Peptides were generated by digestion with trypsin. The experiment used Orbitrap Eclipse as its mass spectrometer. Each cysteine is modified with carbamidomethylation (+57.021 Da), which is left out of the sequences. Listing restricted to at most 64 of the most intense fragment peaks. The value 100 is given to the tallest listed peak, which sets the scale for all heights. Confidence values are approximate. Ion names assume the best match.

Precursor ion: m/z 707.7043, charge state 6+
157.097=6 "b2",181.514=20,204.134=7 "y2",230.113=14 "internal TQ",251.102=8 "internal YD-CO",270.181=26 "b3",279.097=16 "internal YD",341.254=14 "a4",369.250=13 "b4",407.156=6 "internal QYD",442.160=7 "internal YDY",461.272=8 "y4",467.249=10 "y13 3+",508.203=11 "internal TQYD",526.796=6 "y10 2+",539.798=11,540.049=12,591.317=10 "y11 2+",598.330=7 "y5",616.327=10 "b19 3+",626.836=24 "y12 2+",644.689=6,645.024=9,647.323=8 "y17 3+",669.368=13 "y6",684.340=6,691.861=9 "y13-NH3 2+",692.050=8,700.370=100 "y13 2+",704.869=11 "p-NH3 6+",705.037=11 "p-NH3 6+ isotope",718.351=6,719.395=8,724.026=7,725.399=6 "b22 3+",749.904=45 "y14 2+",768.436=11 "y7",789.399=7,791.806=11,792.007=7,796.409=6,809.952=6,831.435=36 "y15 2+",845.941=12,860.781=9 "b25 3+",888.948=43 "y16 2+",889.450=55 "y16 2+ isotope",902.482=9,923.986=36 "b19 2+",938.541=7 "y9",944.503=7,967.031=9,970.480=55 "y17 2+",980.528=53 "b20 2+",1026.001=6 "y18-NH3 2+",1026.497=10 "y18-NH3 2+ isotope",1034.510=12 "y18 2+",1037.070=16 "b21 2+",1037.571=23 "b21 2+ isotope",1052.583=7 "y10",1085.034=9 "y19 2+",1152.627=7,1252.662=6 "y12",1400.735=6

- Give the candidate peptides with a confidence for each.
  VGIVGGSDLHKIAEQLGDGLLTQYDYVFAENGLVAHKEGK
Certainty: 99%

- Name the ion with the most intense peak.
  m/z 700.370 is identified as y13 2+, representing the last 13 residues (FAENGLVAHKEGK), charge 2+.

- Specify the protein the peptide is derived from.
  Phosphomannomutase (CHLRE_14g626900v5, A0A2K3CYC9), residues 40 to 79.

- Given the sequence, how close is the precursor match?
  Against the calculated m/z of 707.7040, the error is +0.4 ppm.

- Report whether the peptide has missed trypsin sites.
  2 left uncut: after K11 and K37.